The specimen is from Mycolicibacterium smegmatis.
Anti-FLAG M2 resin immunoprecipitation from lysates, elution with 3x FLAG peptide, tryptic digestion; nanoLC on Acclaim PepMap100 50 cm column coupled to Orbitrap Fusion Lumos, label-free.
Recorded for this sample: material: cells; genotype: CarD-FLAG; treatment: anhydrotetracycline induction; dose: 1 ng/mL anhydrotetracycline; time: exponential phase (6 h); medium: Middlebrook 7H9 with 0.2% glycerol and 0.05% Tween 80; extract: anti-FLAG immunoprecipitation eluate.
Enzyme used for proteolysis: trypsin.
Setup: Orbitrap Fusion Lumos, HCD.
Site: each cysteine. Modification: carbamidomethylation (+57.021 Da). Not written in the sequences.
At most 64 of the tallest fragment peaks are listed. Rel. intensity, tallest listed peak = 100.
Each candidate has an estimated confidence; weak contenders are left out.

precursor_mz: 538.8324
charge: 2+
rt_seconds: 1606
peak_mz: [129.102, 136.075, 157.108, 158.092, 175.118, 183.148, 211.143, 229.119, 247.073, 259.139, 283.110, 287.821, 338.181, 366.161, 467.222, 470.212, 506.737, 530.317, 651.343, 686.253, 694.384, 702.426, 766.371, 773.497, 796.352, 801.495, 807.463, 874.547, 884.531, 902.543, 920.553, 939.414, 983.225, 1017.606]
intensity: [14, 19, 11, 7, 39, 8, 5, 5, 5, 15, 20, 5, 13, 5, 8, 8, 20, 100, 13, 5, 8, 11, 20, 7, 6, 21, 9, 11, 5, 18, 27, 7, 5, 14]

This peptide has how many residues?
The peptide has 9 residues.

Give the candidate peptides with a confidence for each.
RLLYVGVTR
Conf.: confident, 99%
Alternatives: n/a

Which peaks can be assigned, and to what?
175.118 y1, 694.384 y6, 807.463 y7, 920.553 y8, 702.426 b6, 801.495 b7, 902.543 b8, 157.108 y1-H2O, 158.092 y1-NH3, 259.139 y2-NH3, 884.531 b8-H2O, 773.497 a7, 874.547 a8, 530.317 p-NH3 2+, 136.075 imm. Y

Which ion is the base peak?
At m/z 530.317: p-NH3 2+, corresponding to the whole peptide after loss of ammonia.